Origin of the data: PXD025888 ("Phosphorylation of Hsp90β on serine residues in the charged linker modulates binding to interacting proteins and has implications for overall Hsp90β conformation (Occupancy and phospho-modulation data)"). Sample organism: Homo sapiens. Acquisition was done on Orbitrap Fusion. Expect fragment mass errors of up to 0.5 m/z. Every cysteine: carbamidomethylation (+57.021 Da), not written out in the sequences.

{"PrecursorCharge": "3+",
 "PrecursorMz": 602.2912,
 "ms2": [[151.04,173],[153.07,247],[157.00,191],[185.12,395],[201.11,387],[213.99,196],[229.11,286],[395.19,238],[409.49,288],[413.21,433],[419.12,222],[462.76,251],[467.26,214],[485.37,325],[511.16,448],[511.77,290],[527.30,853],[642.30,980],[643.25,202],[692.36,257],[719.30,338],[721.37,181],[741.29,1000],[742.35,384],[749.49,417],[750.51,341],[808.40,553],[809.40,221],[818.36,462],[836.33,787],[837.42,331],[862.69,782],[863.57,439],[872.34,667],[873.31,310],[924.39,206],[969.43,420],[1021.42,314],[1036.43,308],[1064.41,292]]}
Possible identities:
  IER(+10.01)PGEGSPMVDNPMR(+10.01) - 0.99
Precursor mass error: +0.4 ppm; Bond coverage: 9 of 15; Protein match: E3 ubiquitin-protein ligase UHRF1 (UHRF1, Q96T88); Species: Homo sapiens; Neutral mass: 1803.852 Da; Order not fixed by the main ion series: I1-E6, P14-M15
Labelled peaks: y1 +R(+10.01) = 185.12, y3 +PM = 413.21, y4 +N = 527.30, y5 +D = 642.30, y6 +V = 741.29, y7 +M = 872.34, y8 +P = 969.43, y8++ = 485.37, b6 = 692.36, b7 +G = 749.49, b8 +S = 836.33, b8++ = 419.12, b9++ +P = 467.26, b10 +M = 1064.41, y3-H2O = 395.19, a7 = 721.37, y5 isotope = 643.25, y6 isotope = 742.35, b8 isotope = 837.42, y7 isotope = 873.31